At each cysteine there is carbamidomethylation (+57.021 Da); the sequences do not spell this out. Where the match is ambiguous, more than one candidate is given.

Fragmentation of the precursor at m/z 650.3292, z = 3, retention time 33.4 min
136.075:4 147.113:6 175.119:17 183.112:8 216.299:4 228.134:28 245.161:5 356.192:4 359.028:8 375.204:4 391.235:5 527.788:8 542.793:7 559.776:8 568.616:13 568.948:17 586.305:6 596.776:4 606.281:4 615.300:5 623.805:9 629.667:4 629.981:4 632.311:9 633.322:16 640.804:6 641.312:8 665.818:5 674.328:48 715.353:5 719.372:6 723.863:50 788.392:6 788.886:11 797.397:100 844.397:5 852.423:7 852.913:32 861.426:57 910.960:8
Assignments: 175.119 is y1; 559.776 is y9(2+); 623.805 is y10(2+); 674.328 is y11(2+); 723.863 is y12(2+); 797.397 is y13(2+); 861.426 is y14(2+); 910.960 is y15(2+); 228.134 is b3; 356.192 is b4; 586.305 is y5-17; 665.818 is y11-17(2+); 715.353 is y12-17(2+); 788.392 is y13-18(2+); 788.886 is y13-17(2+); 852.423 is y14-18(2+); 852.913 is y14-17(2+); 375.204 is int VQF; 136.075 is immonium Y
First choice: GAVQFVTQYQHSSGQRR
Confidence: near certain, 99%
Other contenders: none found
Theoretical neutral mass: 1947.9664 Da | Intensity explained: 73% | From protein: Protein transport protein Sec23A (Sec23a, Q01405) | Protein's organism: Mus musculus | Neutral mass: 1947.966 Da

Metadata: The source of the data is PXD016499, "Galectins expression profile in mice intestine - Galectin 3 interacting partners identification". The material is from Mus musculus. The sample: strain: C57BL/6; material: jejunum enterocytes. Protein digestion was performed with trypsin. The peptide ions were fragmented by HCD.